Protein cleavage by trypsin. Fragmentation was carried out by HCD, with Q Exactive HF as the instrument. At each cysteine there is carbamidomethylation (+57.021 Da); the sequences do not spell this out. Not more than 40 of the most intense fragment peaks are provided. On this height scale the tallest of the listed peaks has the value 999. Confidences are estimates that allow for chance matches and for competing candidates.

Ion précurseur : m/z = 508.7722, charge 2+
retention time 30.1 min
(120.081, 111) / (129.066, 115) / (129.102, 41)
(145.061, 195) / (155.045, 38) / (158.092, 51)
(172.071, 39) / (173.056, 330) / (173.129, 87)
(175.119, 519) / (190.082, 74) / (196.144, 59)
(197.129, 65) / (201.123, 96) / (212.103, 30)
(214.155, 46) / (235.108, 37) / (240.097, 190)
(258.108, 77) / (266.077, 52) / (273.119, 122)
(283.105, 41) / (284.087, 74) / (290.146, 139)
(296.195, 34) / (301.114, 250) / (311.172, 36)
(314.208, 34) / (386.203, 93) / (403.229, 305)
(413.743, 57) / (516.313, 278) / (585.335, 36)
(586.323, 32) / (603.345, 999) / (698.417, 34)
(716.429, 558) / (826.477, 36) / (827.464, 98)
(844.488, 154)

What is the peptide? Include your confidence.
(+43.01)-EQLSLLDR
P(correct): 90%

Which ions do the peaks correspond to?
  175.119 y1
  290.146 y2
  403.229 y3
  516.313 y4
  603.345 y5
  716.429 y6
  844.488 y7
  173.056 b1
  301.114 b2
  158.092 y1-NH3
  585.335 y5-H2O
  586.323 y5-NH3
  698.417 y6-H2O
  826.477 y7-H2O
  827.464 y7-NH3
  413.743 y7-H2O^2+
  283.105 b2-H2O
  284.087 b2-NH3
  145.061 a1
  273.119 a2
  386.203 a3
  173.129 int LS-CO
  201.123 int LS
  296.195 int LSL-H2O
  314.208 int LSL

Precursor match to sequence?
The calculated value is m/z 508.7722, and the resulting error is 0.0 ppm.

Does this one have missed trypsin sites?
Missed sites: 0.